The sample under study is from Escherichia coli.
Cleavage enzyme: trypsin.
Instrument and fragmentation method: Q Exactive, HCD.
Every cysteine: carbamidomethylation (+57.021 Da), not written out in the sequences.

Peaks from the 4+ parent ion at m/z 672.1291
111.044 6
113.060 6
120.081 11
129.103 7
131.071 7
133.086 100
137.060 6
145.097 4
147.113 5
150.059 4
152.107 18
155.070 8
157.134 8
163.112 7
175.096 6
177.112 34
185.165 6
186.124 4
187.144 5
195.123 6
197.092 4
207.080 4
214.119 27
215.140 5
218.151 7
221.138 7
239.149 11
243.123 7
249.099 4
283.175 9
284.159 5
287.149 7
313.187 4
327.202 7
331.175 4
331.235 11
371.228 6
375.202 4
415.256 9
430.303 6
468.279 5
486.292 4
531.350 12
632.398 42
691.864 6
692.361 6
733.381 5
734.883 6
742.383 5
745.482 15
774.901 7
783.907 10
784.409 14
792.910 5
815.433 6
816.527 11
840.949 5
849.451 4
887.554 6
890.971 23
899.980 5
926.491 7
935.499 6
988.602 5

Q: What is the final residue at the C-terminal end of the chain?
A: Lysine [K].

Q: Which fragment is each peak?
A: y1 = 147.113, y2 = 218.151, y3 = 331.235, y4 = 430.303, y5 = 531.350, y6 = 632.398, y7 = 745.482, y8 = 816.527, y9 = 887.554, y10 = 988.602, b2 = 214.119, b3 = 313.187, b13²⁺ = 691.864, b14²⁺ = 742.383, b15²⁺ = 792.910, b16²⁺ = 849.451, b17²⁺ = 899.980, b18²⁺ = 935.499, y1-H2O = 129.103, y10-NH3²⁺ = 486.292, b2-NH3 = 197.092, b14-H2O²⁺ = 733.381, b15-H2O²⁺ = 783.907, b16-NH3²⁺ = 840.949, b17-H2O²⁺ = 890.971, b18-H2O²⁺ = 926.491, a2 = 186.124, int. TI-CO = 187.144, int. TI = 215.140, int. VGTI = 371.228, int. ITTV = 415.256, b13²⁺ isotope = 692.361, b15-H2O²⁺ isotope = 784.409

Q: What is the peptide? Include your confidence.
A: VNVGTIGHVDHGK[Crotonyl]TTLTAAITTVLAK (90%)

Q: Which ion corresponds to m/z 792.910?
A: m/z 792.910: b15²⁺, the first 15 residues (VNVGTIGHVDHGKTT), charge 2+.

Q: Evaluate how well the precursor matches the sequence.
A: The calculated m/z equals 672.1288; accordingly, the error equals +0.4 ppm.